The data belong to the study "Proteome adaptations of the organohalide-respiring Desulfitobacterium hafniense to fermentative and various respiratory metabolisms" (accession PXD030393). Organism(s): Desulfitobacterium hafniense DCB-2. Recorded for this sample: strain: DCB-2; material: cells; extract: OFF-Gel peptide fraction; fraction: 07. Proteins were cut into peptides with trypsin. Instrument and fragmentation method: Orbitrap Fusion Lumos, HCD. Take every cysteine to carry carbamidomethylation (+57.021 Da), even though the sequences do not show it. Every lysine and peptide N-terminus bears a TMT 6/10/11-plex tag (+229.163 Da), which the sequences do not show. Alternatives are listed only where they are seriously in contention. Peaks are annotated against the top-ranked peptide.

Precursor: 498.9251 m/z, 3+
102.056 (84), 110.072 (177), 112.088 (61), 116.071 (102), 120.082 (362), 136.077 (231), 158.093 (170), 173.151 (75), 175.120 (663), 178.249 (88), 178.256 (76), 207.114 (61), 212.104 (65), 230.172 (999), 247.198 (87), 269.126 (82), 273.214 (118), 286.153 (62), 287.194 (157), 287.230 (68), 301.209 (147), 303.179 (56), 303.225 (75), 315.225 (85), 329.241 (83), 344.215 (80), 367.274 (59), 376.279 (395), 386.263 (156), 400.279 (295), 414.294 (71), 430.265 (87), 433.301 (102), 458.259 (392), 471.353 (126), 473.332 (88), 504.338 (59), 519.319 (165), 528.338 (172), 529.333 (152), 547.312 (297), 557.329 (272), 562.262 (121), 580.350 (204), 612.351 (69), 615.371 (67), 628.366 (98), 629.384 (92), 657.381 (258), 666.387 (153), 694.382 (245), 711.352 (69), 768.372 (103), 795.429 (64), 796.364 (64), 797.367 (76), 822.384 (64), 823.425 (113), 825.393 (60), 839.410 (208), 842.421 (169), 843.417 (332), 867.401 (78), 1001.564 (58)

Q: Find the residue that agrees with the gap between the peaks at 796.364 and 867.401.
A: Between the peaks lies a gap of 71.037, matching alanine (A), for which the residue mass is 71.037.

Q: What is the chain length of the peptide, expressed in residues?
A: Residue count: 13.

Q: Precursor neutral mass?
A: 1493.753 Da, i.e. (m/z − 1.00728) × 3.

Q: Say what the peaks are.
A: y1 = 175.120, y5 = 562.262, y7 = 796.364, y8 = 867.401, b1 = 287.194, b2 = 344.215, b3 = 458.259, b4 = 557.329, b5 = 628.366, y1-17 = 158.093, a3 = 430.265, a4 = 529.333, imm. R-17 = 112.088, imm. F = 120.082, tag ion = 230.172

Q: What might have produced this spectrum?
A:
#1 GGNVAASFGTNDR [0.99]